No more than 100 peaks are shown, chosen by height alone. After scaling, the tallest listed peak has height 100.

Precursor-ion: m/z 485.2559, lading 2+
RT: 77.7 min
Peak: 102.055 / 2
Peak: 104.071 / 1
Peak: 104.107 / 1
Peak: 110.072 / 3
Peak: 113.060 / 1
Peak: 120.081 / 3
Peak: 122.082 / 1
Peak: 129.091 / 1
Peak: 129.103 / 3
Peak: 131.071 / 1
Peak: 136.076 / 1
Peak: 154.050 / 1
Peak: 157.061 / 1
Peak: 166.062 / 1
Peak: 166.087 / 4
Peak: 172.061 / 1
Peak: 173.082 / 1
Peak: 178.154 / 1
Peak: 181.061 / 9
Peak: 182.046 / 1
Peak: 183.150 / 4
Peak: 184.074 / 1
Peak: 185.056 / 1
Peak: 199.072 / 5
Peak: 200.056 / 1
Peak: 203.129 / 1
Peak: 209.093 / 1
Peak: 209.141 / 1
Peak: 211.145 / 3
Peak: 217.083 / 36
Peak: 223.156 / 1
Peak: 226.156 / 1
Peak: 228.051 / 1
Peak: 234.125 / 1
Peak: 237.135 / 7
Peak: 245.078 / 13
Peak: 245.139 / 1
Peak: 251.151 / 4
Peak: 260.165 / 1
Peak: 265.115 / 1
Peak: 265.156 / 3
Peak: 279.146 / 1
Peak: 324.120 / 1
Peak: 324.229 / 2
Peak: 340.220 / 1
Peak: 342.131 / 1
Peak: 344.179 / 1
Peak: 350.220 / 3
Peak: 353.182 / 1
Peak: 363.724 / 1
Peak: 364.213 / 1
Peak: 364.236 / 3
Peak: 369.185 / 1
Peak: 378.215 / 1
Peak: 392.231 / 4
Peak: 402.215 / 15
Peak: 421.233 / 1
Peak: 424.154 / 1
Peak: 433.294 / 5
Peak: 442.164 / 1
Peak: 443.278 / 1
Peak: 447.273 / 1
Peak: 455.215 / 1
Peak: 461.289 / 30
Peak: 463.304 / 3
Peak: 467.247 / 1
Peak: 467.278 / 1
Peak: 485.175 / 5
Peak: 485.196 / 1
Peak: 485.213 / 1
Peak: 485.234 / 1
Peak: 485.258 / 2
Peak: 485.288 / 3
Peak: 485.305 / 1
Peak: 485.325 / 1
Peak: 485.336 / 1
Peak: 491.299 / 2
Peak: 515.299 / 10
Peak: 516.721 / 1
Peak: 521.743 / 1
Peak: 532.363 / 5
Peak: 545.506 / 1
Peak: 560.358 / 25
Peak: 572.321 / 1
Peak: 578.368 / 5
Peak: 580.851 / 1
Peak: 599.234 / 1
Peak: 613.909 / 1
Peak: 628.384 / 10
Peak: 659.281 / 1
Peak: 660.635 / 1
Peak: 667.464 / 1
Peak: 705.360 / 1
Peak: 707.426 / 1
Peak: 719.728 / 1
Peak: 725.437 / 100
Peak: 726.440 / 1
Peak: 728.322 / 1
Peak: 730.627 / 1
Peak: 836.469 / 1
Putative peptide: DEPLIHVF - 99%
PTMs: none; Intensity explained: 79%; Bond coverage: 6 of 7; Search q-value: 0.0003; Source protein: Proteasome assembly chaperone 3 (PSMG3, Q9BT73); Location: 71-78; Protein's organism: Homo sapiens
What each peak is: 102.055 Imm-E, 110.072 Imm-H, 120.081 Imm-F, 166.087 y1, 183.150 internal PL-CO, 209.141 internal HV-CO, 211.145 internal PL, 217.083 a2, 223.156 internal IH-CO, 237.135 internal HV, 245.078 b2, 251.151 internal IH, 265.156 y2, 324.120 b3-H2O, 324.229 internal PLI, 342.131 b3, 344.179 b6-H2O++, 350.220 internal IHV, 353.182 b6++, 364.236 internal LIH, 402.215 y3, 455.215 b4, 461.289 internal PLIH, 463.304 internal LIHV, 485.258 p++, 515.299 y4, 560.358 internal PLIHV, 628.384 y5, 705.360 b6, 725.437 y6, 726.440 y6 isotope, 836.469 y7-H2O

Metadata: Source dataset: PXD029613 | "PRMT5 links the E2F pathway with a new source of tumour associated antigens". Organism(s): Homo sapiens. The sample: strain: HCT116; material: colon cancer cells. Prep note: protease digestion skipped. Acquired on Orbitrap Fusion Lumos.